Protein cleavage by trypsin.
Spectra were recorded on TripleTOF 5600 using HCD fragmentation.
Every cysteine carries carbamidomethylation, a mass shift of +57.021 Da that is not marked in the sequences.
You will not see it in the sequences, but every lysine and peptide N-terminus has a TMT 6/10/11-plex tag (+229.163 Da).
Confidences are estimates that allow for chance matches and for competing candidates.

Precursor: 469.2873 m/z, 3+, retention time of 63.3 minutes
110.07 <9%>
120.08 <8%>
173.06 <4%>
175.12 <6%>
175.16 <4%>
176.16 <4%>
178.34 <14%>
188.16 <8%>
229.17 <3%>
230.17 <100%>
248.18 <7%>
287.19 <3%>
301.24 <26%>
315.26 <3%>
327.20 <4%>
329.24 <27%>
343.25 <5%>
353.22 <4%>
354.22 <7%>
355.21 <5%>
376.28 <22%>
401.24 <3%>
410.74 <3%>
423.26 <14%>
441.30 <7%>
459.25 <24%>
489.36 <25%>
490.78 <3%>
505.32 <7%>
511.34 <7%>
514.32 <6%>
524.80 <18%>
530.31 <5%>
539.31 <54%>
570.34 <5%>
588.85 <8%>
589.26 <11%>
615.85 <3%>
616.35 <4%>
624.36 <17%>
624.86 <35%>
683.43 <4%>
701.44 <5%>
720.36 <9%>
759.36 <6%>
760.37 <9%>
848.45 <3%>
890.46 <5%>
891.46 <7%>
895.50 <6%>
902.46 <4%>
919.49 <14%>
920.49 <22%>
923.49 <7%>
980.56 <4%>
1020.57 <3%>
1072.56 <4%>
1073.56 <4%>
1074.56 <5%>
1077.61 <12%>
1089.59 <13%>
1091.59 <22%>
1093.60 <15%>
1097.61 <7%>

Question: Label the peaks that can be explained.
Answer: y1 at 376.28, y2 at 489.36, y6 at 980.56, y6^2 at 490.78, y7 at 1077.61, y7^2 at 539.31, b1 at 329.24, y7-18^2 at 530.31, a1 at 301.24, int PFSQE at 589.26, imm. F at 120.08, intact tag at 230.17

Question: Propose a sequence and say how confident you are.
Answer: VPFSQEIK
Estimated confidence: fairly high, 90%

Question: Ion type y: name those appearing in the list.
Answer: y1, y2, y6 and y7.

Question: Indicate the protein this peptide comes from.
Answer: Phosphatidylinositol 4-kinase type 2-alpha (PI4K2A, Q9BTU6), residues 374 to 381.

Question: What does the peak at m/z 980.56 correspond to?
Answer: mz=980.56; ion=y6; description=the last 6 residues (FSQEIK), charge 1+

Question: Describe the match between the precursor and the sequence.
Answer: From the calculated m/z, 469.2867, an error of +1.3 ppm follows.